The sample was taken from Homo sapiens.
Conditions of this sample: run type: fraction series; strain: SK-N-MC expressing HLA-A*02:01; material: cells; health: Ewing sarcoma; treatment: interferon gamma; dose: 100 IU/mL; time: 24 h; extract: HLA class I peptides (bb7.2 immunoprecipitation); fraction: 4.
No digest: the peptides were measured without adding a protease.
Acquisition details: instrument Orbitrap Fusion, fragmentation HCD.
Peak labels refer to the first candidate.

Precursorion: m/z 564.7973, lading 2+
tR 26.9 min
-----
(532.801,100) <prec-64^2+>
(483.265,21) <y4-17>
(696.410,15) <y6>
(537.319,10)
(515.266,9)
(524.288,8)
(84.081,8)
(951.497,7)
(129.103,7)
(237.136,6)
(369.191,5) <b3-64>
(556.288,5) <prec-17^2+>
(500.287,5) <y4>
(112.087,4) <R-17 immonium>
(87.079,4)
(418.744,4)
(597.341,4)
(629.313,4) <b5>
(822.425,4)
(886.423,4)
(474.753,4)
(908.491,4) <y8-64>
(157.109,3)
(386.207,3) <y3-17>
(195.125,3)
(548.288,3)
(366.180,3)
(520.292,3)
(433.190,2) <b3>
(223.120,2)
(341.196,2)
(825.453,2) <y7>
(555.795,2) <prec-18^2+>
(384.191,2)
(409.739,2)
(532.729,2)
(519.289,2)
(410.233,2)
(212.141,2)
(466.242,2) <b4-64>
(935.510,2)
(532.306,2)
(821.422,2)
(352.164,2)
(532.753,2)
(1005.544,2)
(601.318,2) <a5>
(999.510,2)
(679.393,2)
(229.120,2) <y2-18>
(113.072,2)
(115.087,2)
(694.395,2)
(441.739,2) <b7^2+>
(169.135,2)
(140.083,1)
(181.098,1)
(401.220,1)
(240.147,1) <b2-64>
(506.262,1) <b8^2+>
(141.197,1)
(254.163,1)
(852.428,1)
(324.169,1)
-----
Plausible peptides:
#1 RM(+15.99)EPVPREV - firm, 99%
Modifications: oxidation on M2; Molecular formula: C47H81N15O15S; Theoretical neutral mass: 1127.5757 Da; Mass error: +3.8 ppm; Share of listed intensity explained: 56%; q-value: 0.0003; Protein match: UDP-N-acetylhexosamine pyrophosphorylase (UAP1, Q16222); Position in protein: 68-76; Organism: Homo sapiens; Precursor neutral mass: 1127.580 Da